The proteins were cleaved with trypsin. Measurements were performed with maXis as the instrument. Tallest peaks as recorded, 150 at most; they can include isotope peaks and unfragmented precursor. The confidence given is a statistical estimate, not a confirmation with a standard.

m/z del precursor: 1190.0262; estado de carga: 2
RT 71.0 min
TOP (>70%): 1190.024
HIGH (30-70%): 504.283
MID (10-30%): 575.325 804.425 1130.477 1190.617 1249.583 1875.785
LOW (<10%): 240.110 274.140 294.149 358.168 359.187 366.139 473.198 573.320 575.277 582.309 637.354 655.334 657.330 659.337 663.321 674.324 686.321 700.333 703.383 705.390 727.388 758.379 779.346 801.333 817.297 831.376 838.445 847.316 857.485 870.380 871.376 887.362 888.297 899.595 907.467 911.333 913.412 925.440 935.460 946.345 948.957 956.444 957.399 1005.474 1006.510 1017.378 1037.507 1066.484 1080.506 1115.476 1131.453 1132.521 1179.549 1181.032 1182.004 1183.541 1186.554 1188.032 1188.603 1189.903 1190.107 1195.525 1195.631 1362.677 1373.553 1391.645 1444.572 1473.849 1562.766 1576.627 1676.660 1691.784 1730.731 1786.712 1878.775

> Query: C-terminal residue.
Lysine (K)

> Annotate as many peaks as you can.
294.149 y2 +M[Oxidation]K
504.283 y4 +PL
575.325 y5 +A
703.383 y6 +Q
804.425 y7 +T
935.460 y8 +M
1006.510 y9 +A
1249.583 y11 +NE
1362.677 y12 +I
1562.766 y14 +EA
1691.784 y15 +E
1132.521 y19 2+
817.297 b6
946.345 b7 +E
1017.378 b8 +A
1130.477 b9 +I
1373.553 b11 +NE
1444.572 b12 +A
1676.660 b14 +MT
1875.785 b16 +QA
1786.712 b15-H2O
1181.032 prec-H2O 2+
1190.024 prec 2+

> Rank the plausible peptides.
DQEEWEEAINEAMTQAPLM[Oxidation]K
Confidence: 99%

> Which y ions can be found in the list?
y2, y4, y5, y6, y7, y8, y9, y11, y12, y14, y15 and y19.

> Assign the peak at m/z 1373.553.
The peak at m/z 1373.553 is assigned to b11, which represents the first 11 residues (DQEEWEEAINE), charge 1+.